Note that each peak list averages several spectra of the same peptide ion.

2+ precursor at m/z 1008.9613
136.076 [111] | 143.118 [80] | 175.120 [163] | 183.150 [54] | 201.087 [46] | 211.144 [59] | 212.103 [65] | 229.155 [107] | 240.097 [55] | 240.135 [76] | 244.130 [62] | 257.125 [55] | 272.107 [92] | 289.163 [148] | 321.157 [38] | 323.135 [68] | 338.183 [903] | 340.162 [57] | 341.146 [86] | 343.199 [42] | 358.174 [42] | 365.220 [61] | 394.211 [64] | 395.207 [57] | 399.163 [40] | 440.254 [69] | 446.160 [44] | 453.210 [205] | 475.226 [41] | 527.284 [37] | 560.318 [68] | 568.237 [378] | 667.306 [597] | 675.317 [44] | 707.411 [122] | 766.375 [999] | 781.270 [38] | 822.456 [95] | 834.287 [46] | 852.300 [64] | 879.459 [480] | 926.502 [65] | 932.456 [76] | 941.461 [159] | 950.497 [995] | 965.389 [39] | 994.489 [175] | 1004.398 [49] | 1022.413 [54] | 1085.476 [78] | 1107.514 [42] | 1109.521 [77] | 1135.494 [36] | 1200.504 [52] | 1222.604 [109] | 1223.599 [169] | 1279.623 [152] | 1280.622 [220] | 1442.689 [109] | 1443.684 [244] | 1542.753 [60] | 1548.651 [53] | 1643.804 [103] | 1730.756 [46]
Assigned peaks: 175.12 is y1 +R | 338.18 is y2 +Y | 453.21 is y3 +D | 568.24 is y4 +D | 667.31 is y5 +V | 766.38 is y6 +V | 879.46 is y7 +I | 950.50 is y8 +A | 321.16 is y2-NH3 | 143.12 is a2 | 136.08 is imm(Y)
Sequence: GLC(cam)LGGSFDC(cam)AIVVDDYR (very likely, 90%)
Modified residues: carbamidomethylation on C3 and carbamidomethylation on C10
Bonds covered: 8 of 17
Protein's organism: Escherichia coli
Residues whose order the peaks leave open: G1-C10

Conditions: Origin (species): Escherichia coli. Peptide fragmentation: HCD.